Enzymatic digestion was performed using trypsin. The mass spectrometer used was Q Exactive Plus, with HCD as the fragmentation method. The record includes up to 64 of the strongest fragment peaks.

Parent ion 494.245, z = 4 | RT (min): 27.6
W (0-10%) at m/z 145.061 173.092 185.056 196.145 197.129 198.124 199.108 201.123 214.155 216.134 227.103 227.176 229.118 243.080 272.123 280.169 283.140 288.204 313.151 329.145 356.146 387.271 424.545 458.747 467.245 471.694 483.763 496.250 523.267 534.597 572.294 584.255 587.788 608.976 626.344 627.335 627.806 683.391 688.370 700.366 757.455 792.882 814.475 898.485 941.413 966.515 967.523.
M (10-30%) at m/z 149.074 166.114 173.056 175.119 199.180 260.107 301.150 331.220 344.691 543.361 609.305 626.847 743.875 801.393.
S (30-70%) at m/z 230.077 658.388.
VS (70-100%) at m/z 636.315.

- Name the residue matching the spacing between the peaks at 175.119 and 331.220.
  The separation is 156.101, consistent with arginine (R) at residue mass 156.101.

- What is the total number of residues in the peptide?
  The peptide has 16 residues.

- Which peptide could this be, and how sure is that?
  * MQIDSKPEELDEIDRR: confident

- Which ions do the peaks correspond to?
  166.114 y2++, 175.119 y1, 198.124 int. SK-H2O, 199.108 int. PE-CO, 201.123 int. ID-CO, 216.134 int. SK, 227.103 int. PE, 229.118 int. ID, 243.080 b2-NH3, 260.107 b2, 280.169 y4++, 331.220 y2, 344.691 y5++, 356.146 int. PEE, 424.545 y10+++, 458.747 y7++, 467.245 y11+++, 496.250 y12+++, 523.267 y8++, 534.597 y13+++, 572.294 y14+++, 584.255 int. PEELD, 587.788 y9++, 627.806 y10-NH3++, 636.315 y10++, 688.370 y5, 700.366 y11++, 743.875 y12++, 792.882 y13-NH3++, 801.393 y13++

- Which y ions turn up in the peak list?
  y1, y2, y4, y5, y7, y8, y9, y10, y11, y12, y13 and y14.

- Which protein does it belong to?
  Chaperone protein ClpB (clpB, Q9A9T4), residues 403 to 418.

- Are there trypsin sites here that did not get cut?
  1 altogether: after R15.

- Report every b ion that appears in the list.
  b2.